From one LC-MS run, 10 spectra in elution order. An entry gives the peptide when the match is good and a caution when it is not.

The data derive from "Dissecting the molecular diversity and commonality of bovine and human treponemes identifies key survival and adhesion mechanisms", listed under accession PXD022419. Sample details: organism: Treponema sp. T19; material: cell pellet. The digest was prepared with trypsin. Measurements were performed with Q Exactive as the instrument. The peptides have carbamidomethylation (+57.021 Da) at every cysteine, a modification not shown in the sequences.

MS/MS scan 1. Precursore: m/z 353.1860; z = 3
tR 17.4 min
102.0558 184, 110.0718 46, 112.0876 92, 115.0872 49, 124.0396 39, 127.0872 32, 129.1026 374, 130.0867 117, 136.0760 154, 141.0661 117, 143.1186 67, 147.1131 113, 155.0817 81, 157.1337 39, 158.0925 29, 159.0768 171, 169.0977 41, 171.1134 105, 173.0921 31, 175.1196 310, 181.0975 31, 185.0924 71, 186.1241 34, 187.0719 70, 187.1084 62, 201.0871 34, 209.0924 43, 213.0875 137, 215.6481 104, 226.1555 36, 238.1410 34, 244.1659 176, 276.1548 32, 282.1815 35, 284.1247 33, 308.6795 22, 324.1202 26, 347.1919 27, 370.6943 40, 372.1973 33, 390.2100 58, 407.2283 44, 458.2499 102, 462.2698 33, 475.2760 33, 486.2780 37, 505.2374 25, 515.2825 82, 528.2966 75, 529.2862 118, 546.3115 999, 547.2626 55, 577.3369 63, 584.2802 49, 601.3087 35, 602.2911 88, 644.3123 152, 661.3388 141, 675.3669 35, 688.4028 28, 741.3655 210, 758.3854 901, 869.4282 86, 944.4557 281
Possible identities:
1. LGEPDASGRR, confident
Peaks accounted for: 175.1196 -> y1 | 475.2760 -> y4 | 238.1410 -> y4(2+) | 546.3115 -> y5 | 661.3388 -> y6 | 758.3854 -> y7 | 944.4557 -> y9 | 171.1134 -> b2 | 158.0925 -> y1-17 | 458.2499 -> y4-17 | 528.2966 -> y5-18 | 529.2862 -> y5-17 | 644.3123 -> y6-17 | 741.3655 -> y7-17 | 370.6943 -> y7-18(2+) | 869.4282 -> y8-18 | 143.1186 -> a2 | 141.0661 -> internal AS-18 | 159.0768 -> internal AS | 185.0924 -> internal PD-28 | 187.0719 -> internal GE | 213.0875 -> internal PD | 284.1247 -> internal GEP | 372.1973 -> internal ASGR | 584.2802 -> internal PDASGR | 102.0558 -> immonium E | 112.0876 -> immonium R-17

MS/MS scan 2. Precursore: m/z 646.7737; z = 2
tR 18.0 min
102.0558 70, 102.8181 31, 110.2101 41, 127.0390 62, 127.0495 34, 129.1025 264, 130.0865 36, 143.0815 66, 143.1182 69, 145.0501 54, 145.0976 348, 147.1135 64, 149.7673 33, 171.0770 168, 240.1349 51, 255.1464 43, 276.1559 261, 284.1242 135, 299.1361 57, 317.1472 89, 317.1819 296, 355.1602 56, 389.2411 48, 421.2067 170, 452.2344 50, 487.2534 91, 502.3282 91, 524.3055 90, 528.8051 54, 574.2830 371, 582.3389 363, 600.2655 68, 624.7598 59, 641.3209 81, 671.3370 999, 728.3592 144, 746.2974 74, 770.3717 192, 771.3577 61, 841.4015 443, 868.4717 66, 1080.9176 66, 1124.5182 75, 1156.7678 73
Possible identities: no confident match

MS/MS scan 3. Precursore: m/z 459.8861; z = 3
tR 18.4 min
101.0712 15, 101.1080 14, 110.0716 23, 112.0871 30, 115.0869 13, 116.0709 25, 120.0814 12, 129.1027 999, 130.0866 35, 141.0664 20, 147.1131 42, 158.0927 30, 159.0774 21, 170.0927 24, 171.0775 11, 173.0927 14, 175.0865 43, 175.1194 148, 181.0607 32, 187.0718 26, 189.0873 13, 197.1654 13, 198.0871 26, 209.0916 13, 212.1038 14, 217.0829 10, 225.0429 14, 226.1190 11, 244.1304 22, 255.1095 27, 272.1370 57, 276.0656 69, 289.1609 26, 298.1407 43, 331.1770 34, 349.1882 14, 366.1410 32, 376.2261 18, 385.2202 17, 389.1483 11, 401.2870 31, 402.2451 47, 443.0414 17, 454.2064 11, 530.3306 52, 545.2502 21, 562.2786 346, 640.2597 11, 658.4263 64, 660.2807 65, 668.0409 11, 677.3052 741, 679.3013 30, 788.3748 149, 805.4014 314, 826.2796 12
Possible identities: not identified

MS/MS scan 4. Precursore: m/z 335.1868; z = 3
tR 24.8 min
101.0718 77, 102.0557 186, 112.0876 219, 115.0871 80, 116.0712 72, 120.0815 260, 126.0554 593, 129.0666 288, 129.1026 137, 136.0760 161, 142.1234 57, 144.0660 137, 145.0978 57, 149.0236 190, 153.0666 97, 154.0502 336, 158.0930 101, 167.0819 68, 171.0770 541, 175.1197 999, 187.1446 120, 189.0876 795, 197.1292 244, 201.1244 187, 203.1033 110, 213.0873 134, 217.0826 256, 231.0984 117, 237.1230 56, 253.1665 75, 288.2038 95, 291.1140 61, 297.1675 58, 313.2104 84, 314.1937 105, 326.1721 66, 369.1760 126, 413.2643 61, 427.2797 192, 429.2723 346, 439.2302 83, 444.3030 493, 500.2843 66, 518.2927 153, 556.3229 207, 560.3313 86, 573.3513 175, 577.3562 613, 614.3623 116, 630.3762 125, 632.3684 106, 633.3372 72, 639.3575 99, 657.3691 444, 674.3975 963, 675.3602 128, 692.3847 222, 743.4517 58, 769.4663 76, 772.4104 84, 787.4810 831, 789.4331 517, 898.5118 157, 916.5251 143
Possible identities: not identified

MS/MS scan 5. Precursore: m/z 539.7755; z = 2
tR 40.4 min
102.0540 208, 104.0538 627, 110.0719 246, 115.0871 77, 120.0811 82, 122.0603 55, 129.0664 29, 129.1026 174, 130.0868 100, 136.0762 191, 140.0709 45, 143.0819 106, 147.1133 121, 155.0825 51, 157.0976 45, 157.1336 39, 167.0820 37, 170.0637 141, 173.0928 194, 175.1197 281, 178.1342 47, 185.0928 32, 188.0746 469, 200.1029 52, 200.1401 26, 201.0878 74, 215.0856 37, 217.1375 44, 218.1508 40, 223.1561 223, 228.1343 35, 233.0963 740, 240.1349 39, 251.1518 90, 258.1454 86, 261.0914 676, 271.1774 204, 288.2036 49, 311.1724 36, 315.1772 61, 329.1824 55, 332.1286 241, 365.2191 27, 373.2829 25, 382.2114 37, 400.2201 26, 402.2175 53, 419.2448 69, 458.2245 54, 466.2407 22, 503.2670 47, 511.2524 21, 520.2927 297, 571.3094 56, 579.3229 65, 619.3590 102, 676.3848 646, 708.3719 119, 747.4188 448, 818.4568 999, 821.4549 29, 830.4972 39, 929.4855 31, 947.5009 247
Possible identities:
1. MEAAGVTMIR, confident
Peaks accounted for: 175.1197 -> y1 | 288.2036 -> y2 | 419.2448 -> y3 | 520.2927 -> y4 | 619.3590 -> y5 | 676.3848 -> y6 | 747.4188 -> y7 | 818.4568 -> y8 | 947.5009 -> y9 | 261.0914 -> b2 | 332.1286 -> b3 | 271.1774 -> y2-17 | 402.2175 -> y3-17 | 503.2670 -> y4-17 | 929.4855 -> y9-18 | 233.0963 -> a2 | 115.0871 -> internal AA-28 | 129.0664 -> internal AG | 129.1026 -> internal GV-28 | 143.0819 -> internal AA | 157.0976 -> internal GV | 173.0928 -> internal EA-28 | 200.1029 -> internal AAG | 201.0878 -> internal EA | 228.1343 -> internal AGV | 240.1349 -> internal GVT-18 | 258.1454 -> internal GVT | 329.1824 -> internal AGVT | 102.0540 -> immonium E | 104.0538 -> immonium M

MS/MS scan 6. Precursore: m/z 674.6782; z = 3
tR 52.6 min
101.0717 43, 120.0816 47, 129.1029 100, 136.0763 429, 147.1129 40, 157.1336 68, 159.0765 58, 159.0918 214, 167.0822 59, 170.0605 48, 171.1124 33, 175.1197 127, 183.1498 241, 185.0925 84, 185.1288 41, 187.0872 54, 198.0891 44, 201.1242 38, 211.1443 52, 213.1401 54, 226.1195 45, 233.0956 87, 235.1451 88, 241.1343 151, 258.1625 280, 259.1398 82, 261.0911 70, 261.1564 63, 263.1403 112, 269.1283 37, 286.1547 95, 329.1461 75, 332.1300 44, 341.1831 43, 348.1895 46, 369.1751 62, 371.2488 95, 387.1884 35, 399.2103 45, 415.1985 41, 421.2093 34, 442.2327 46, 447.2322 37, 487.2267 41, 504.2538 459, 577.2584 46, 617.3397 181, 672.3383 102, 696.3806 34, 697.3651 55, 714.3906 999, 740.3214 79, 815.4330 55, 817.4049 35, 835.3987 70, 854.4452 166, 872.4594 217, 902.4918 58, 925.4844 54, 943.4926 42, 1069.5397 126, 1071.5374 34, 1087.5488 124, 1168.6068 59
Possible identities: unknown

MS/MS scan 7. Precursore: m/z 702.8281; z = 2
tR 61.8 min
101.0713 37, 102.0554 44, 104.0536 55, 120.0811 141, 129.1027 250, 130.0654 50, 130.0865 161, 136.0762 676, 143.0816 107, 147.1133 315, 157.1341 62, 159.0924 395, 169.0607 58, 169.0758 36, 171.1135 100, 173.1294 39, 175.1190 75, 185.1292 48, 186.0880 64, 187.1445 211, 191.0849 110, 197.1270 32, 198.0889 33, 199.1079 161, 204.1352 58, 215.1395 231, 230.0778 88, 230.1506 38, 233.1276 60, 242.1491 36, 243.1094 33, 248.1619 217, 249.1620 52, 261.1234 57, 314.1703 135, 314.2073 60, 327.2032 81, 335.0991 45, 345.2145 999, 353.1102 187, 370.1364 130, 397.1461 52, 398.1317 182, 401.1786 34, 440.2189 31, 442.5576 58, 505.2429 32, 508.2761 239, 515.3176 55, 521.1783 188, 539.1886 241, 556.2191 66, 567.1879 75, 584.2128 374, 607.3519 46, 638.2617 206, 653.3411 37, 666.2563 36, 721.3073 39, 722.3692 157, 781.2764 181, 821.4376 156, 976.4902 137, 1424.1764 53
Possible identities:
1. (pyro)-QGDNWVDVYPTK, confident
Peaks accounted for: 147.1133 -> y1 | 248.1619 -> y2 | 345.2145 -> y3 | 508.2761 -> y4 | 607.3519 -> y5 | 722.3692 -> y6 | 821.4376 -> y7 | 169.0607 -> b2 | 398.1317 -> b4 | 584.2128 -> b5 | 129.1027 -> y1-18 | 130.0865 -> y1-17 | 230.1506 -> y2-18 | 327.2032 -> y3-18 | 567.1879 -> b5-17 | 666.2563 -> b6-17 | 781.2764 -> b7-17 | 370.1364 -> a4 | 556.2191 -> a5 | 171.1135 -> internal PT-28 | 199.1079 -> internal PT | 230.0778 -> internal DN | 233.1276 -> internal YP-28 | 261.1234 -> internal YP | 314.1703 -> internal VDV | 101.0713 -> immonium Q | 136.0762 -> immonium Y | 159.0924 -> immonium W

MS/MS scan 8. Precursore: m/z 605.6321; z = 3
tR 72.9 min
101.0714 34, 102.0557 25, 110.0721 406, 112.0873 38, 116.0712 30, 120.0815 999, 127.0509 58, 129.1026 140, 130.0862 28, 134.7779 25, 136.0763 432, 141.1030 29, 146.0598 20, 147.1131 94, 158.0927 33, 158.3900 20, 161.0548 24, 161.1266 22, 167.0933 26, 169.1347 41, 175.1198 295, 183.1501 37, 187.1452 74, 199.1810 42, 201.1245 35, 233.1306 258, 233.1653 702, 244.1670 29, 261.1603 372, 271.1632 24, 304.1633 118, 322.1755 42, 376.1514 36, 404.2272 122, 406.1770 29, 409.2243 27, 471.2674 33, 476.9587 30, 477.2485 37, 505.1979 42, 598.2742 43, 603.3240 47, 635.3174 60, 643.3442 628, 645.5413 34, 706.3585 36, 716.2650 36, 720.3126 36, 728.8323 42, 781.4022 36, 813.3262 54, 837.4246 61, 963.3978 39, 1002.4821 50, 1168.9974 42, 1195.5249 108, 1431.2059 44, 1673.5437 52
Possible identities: none found

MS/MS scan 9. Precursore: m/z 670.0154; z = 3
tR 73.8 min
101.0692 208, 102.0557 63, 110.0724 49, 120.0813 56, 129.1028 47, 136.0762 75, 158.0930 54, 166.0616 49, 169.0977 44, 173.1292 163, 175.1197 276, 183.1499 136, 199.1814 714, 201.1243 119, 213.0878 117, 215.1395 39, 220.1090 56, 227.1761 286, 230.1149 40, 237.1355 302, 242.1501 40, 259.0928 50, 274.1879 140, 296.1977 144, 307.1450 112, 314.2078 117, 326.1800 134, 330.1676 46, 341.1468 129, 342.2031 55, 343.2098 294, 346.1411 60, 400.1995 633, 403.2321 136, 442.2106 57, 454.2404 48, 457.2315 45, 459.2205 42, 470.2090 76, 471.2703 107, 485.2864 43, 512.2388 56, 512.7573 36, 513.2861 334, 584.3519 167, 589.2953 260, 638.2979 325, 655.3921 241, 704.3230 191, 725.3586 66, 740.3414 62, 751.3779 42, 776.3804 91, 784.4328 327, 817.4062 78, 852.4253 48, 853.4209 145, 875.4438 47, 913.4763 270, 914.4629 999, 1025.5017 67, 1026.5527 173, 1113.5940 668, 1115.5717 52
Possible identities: no confident match
A peptide near this m/z would explain some peaks: LLSLEEALQPAR, 2+, precursor 670.39. Ions: 175.1197 -> y1 | 227.1761 -> b2 | 314.2078 -> b3 | 343.2098 -> y3 | 471.2703 -> y4 | 584.3519 -> y5 | 655.3921 -> y6 | 784.4328 -> y7 | 913.4763 -> y8 | 1026.5527 -> y9 | 1113.5940 -> y10

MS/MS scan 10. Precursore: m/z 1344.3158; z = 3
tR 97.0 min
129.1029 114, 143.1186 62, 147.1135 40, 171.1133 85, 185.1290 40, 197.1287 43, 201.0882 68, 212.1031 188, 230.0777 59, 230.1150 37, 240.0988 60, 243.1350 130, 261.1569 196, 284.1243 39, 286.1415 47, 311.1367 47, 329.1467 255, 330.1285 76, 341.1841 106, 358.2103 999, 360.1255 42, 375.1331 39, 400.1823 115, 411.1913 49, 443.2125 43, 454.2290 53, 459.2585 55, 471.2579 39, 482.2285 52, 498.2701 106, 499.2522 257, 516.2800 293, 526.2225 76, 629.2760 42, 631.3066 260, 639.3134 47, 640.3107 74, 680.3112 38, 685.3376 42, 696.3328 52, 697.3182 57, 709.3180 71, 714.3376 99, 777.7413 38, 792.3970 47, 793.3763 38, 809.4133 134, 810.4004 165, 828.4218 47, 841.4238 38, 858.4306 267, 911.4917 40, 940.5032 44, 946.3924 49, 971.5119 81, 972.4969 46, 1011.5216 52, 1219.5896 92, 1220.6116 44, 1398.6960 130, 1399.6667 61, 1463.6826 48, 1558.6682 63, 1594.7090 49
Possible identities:
1. AVDNVNTIIAEELEGMDALEQAEIDQTM(ox)LNLDGTPNK, leaning
2. AVDNVNTIIAEELEGM(ox)DALEQAEIDQTMLNLDGTPNK, doubtful
Positional isomers that this scan does not fully resolve.
Peaks accounted for for the leading candidate: 147.1135 -> y1 | 261.1569 -> y2 | 358.2103 -> y3 | 459.2585 -> y4 | 516.2800 -> y5 | 631.3066 -> y6 | 858.4306 -> y8 | 971.5119 -> y9 | 1219.5896 -> y11 | 171.1133 -> b2 | 286.1415 -> b3 | 400.1823 -> b4 | 499.2522 -> b5 | 714.3376 -> b7 | 940.5032 -> b9 | 129.1029 -> y1-18 | 341.1841 -> y3-17 | 498.2701 -> y5-18 | 1398.6960 -> y13-64 | 482.2285 -> b5-17 | 696.3328 -> b7-18 | 697.3182 -> b7-17 | 809.4133 -> b8-18 | 810.4004 -> b8-17 | 143.1186 -> a2 | 471.2579 -> a5 | 185.1290 -> internal IA | 201.0882 -> internal AE | 212.1031 -> internal PN | 230.0777 -> internal DN | 230.1150 -> internal QT | 243.1350 -> internal EL | 329.1467 -> internal VDN | 330.1285 -> internal AEE | 375.1331 -> internal GMDA | 443.2125 -> internal IAEE